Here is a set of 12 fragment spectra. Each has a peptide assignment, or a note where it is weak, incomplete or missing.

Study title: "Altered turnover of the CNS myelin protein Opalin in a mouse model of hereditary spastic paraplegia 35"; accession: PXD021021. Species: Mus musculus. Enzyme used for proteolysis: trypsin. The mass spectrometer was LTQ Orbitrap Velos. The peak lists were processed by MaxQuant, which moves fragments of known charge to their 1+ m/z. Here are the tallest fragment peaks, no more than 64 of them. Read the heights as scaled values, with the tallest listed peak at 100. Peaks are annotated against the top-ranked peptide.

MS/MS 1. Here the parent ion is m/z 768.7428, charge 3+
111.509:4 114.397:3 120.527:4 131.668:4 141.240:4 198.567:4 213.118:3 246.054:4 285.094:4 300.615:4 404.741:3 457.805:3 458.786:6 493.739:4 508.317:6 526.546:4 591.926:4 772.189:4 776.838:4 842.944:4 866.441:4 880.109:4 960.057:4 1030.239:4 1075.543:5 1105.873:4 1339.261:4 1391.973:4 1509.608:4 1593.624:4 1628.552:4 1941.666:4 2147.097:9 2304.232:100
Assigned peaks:
mz,ion
458.786,b4^2
508.317,b5^2
866.441,b11^2
Peptide: [+229.1629]-EK[+229.1629]EAVLEEDDDLWVR
P(correct): 60%
Other candidates: another sequence or form (40%)

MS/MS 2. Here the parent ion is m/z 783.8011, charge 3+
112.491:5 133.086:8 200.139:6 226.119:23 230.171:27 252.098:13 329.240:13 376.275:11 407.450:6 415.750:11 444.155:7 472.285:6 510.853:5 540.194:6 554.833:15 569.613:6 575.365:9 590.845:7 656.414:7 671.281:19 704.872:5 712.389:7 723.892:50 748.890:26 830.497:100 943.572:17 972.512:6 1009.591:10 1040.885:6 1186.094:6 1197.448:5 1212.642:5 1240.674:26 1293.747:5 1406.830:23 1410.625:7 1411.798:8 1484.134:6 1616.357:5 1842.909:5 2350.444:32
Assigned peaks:
mz,ion
230.171,intact tag
376.275,y1
415.750,y6^2
472.285,y7^2
575.365,y3
656.414,b4
830.497,y6
943.572,y7
1009.591,b7
1293.747,b10
1406.830,b11
Peptide: [+229.1629]-LLEAQPQVANLLPSAAQK[+229.1629]
P(correct): 90%
Precursor error: -0.8 ppm
Backbone bonds with an ion: 7 of 17
Protein's organism: Mus musculus

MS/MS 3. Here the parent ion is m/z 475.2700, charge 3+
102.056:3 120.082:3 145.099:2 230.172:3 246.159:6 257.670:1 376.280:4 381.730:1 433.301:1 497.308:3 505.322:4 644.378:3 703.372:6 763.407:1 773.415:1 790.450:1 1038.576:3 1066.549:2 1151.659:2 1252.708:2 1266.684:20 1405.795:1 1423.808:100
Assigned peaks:
mz,ion
102.056,immonium E
120.082,immonium F
230.172,intact tag
257.670,b2^2
376.280,y1
497.308,b2-17
505.322,y2
644.378,b3-17
763.407,y4
773.415,b4-17
790.450,b4
1423.808,prec
Peptide: [+229.1629]-RQFEEEK[+229.1629]
P(correct): 90%
Precursor error: +0.6 ppm
Backbone bonds with an ion: 5 of 6
Protein's organism: Mus musculus

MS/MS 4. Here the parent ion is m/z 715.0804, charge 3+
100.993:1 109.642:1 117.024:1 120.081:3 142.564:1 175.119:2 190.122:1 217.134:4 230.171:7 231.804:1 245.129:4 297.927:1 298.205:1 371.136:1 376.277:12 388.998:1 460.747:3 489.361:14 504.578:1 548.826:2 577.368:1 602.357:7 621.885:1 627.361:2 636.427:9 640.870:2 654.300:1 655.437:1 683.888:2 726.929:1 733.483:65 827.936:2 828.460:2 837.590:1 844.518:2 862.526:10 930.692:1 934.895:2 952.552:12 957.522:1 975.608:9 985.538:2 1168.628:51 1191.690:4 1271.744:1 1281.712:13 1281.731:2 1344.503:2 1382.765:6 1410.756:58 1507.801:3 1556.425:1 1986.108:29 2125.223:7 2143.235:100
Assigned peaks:
mz,ion
120.081,immonium F
217.134,PF-28 internal
230.171,intact tag
245.129,PF internal
376.277,y1
489.361,y2
636.427,y3
733.483,y4
827.936,b10^2
844.518,y5-18
862.526,y5
952.552,b4
975.608,y6
1168.628,b6
1191.690,y8
1281.712,b7
1382.765,a8
1410.756,b8
1507.801,b9
2143.235,prec
Peptide: [+229.1629]-K[+229.1629]YSDTDIEPFLK[+229.1629]
P(correct): 99%
Precursor error: +0.6 ppm
Backbone bonds with an ion: 7 of 11
Protein's organism: Mus musculus

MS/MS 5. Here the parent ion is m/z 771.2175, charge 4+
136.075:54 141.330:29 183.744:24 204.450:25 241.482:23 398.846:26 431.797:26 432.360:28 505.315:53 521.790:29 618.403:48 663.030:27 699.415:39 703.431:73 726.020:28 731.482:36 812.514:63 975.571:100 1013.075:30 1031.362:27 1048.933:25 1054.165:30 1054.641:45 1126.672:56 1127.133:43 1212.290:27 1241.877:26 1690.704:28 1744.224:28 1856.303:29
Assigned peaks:
mz,ion
136.075,immonium Y
505.315,y2
618.403,y3
699.415,b4
731.482,y4
812.514,b5
975.571,b6
1013.075,b13^2
1054.165,y14^2
1126.672,b15^2
Peptide: [+229.1629]-LNEILYPPLK[+229.1629]QEQVQVLIEK[+229.1629]
P(correct): 90%
Precursor error: -1.6 ppm
Backbone bonds with an ion: 8 of 19

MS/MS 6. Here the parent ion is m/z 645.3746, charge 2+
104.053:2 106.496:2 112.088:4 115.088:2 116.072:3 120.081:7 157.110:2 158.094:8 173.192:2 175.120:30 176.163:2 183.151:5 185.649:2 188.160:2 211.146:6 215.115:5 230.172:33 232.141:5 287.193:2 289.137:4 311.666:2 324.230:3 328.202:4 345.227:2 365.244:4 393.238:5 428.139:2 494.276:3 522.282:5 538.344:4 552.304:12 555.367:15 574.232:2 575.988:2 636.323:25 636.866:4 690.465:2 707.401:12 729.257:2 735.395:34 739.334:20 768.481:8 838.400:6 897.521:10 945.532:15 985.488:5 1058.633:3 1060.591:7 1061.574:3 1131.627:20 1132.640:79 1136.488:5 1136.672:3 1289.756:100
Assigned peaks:
mz,ion
112.088,immonium R-17
157.110,y1-18
158.094,y1-17
175.120,y1
215.115,y2-17
230.172,intact tag
232.141,y2
324.230,PLI internal
328.202,y3-17
345.227,y3
365.244,a1
393.238,b1
522.282,b2
538.344,y5-17
555.367,y5
636.323,b3
636.866,prec-17^2
707.401,a4
735.395,b4
768.481,y7
897.521,y8
945.532,b6
1289.756,prec
Peptide: [+229.1629]-YENVPLIGR
P(correct): 99%
Precursor error: +0.3 ppm
Backbone bonds with an ion: 7 of 8
Protein's organism: Mus musculus

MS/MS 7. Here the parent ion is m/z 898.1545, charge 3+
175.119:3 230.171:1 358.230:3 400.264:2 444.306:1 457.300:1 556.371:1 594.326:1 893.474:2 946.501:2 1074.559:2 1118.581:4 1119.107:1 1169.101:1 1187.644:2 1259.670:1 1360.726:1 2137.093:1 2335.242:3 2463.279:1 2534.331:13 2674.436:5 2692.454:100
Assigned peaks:
mz,ion
175.119,y1
230.171,intact tag
358.230,b1
400.264,y6^2
444.306,y3
457.300,b2
556.371,b3
946.501,b7
1074.559,b8
1118.581,y19^2
1187.644,b9
1259.670,b20^2
1360.726,y11-17
2137.093,y18
2335.242,y20
2692.454,prec
Peptide: [+229.1629]-QVVSSSEQLQSYQAEIIELRR
P(correct): 90%
Precursor error: +0.8 ppm
Backbone bonds with an ion: 9 of 20

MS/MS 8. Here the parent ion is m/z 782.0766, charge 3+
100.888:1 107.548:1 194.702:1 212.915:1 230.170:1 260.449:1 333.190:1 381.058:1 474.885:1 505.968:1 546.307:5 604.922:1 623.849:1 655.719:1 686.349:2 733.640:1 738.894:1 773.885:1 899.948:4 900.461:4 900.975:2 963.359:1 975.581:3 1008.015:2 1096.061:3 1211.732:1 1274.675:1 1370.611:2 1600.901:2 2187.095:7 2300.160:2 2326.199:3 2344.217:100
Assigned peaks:
mz,ion
230.170,intact tag
333.190,y3
546.307,b4
686.349,y11-17^2
899.948,y15^2
975.581,y7
1274.675,y10
2344.217,prec
Peptide: [+229.1629]-TSGAPPESNPSDVK[+229.1629]GEGTR
P(correct): 60%
Other candidates: another sequence or form (40%)

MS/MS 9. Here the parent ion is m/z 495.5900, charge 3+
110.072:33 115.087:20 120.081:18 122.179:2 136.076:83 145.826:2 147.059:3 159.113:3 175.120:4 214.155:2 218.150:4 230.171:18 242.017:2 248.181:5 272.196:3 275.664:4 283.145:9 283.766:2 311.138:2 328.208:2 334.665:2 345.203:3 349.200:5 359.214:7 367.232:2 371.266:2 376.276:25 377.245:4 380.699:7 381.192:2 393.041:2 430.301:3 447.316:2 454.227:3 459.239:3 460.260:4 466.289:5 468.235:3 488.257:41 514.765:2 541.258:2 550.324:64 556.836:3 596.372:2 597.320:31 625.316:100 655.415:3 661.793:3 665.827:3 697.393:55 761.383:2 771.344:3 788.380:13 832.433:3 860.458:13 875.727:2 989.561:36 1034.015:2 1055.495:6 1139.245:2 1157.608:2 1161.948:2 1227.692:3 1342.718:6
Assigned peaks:
mz,ion
110.072,immonium H
120.081,immonium F
136.076,immonium Y
230.171,intact tag
275.664,y2^2
283.145,YF-28 internal
311.138,YF internal
349.200,y3^2
359.214,b1
376.276,y1
460.260,a2
488.257,b2
550.324,y2
597.320,a3
625.316,b3
697.393,y3
788.380,b4
860.458,y4
Peptide: [+229.1629]-EEHYFC[+71.0371]K[+229.1629]
P(correct): 99%
Precursor error: -3.6 ppm
Backbone bonds with an ion: 6 of 6
Protein's organism: Mus musculus

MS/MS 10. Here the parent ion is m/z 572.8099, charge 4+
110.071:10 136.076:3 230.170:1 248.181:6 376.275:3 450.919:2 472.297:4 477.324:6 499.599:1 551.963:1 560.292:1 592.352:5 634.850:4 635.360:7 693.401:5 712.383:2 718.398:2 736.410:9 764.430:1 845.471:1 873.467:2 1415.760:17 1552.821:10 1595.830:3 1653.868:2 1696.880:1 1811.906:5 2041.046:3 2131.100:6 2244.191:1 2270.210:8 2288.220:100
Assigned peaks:
mz,ion
230.170,intact tag
376.275,y1
592.352,y3
693.401,y4
764.430,y5
1595.830,b16
1696.880,b17
2288.220,prec
Peptide: [+42.0106]-M[+15.9949]QAGPVQAVPPPPPVATESK[+229.1629]
P(correct): 60%
Other candidates: another sequence or form (40%)

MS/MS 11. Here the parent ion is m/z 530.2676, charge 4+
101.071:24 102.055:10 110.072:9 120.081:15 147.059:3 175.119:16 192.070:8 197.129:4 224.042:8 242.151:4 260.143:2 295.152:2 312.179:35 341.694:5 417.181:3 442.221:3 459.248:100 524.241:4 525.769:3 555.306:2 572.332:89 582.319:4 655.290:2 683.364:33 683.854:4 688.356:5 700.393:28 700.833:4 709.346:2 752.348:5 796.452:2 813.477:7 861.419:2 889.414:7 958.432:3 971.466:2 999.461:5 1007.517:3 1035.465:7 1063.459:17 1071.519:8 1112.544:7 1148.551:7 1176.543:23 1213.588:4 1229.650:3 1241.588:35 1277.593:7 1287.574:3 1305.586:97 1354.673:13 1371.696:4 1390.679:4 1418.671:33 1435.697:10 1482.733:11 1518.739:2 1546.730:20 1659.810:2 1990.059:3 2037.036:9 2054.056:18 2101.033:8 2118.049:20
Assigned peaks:
mz,ion
101.071,immonium Q
102.055,immonium E
110.072,immonium H
120.081,immonium F
175.119,y1
242.151,LQ internal
295.152,y2-17
312.179,y2
417.181,C[+71.0371]LE internal
442.221,y3-17
459.248,y3
524.241,b2
525.769,prec-18^4
555.306,y4-17
572.332,y4
683.364,y5-17
683.854,y10^2
688.356,b4-64
700.393,y5
700.833,b9-18^2
752.348,b4
796.452,y6-17
813.477,y6
861.419,a5
889.414,b5
999.461,b6-64
1035.465,a6
1063.459,b6
1112.544,b7-64
1148.551,a7
1176.543,b7
1229.650,y9
1241.588,b8-64
1277.593,a8
1287.574,b8-18
1305.586,b8
1354.673,b9-64
1390.679,a9
1418.671,b9
1482.733,b10-64
1518.739,a10
1546.730,b10
1659.810,b11
2118.049,prec
Peptide: [+229.1629]-M[+15.9949]M[+15.9949]LDHC[+71.0371]LELQLFHR
P(correct): 99%
Precursor error: -0.5 ppm
Backbone bonds with an ion: 11 of 13
Protein's organism: Mus musculus

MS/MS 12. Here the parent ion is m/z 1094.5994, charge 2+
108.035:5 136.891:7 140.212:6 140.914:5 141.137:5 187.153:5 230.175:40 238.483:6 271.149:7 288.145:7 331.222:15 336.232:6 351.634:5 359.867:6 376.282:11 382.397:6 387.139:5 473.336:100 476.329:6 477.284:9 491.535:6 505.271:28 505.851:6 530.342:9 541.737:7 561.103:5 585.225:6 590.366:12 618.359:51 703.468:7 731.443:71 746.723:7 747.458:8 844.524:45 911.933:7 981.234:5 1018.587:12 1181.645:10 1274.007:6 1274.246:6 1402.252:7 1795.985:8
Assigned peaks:
mz,ion
230.175,intact tag
288.145,C[+71.0371]L internal
331.222,b1
376.282,y1
473.336,y2
505.271,b2
590.366,a3
618.359,b3
731.443,b4
844.524,b5
1018.587,b6
1181.645,b7
Peptide: [+229.1629]-TC[+71.0371]LLIC[+71.0371]YTTNAFPK[+229.1629]
P(correct): 99%
Precursor error: +0.2 ppm
Backbone bonds with an ion: 9 of 13
Protein's organism: Mus musculus